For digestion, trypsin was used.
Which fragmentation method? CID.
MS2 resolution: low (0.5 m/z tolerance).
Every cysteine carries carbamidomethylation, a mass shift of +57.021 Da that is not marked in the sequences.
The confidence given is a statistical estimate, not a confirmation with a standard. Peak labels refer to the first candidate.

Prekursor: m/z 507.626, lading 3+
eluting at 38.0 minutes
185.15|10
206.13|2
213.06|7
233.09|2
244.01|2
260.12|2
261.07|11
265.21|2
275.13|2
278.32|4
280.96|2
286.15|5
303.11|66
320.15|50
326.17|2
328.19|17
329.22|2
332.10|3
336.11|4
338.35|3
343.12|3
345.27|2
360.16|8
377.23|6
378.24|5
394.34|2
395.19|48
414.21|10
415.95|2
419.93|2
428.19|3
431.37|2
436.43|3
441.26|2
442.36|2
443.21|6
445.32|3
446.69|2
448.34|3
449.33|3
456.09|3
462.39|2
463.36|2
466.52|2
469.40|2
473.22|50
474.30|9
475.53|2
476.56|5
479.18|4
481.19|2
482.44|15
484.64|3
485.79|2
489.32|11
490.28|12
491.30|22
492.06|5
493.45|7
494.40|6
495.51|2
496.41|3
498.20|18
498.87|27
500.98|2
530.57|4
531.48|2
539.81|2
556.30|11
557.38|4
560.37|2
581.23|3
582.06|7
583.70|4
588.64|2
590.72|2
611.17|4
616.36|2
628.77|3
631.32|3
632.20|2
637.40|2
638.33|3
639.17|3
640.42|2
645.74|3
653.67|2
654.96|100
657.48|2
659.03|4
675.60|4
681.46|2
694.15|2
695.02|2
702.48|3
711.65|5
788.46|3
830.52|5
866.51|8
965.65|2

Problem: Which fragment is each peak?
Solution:
* 654.96 = y12++
* 320.15 = b6++
* 395.19 = b4-H2O
* 328.19 = y6++
* 556.30 = y5
* 185.15 = a2
* 866.51 = b8
* 443.21 = y4
* 557.38 = y5 isotope
* 965.65 = b9

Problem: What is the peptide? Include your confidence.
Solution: VISLKPDLVLAHES (prob. 0.98)

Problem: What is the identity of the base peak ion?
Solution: For m/z 654.96, the assignment is y12++: the last 12 residues (SLKPDLVLAHES), charge 2+.

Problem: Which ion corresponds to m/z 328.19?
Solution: At m/z 328.19: y6++, corresponding to the last 6 residues (VLAHES), charge 2+.

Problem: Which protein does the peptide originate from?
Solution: Uncharacterized ABC transporter substrate-binding lipoprotein YvrC (yvrC, O34805), residues 109 to 122.

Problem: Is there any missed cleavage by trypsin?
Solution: No.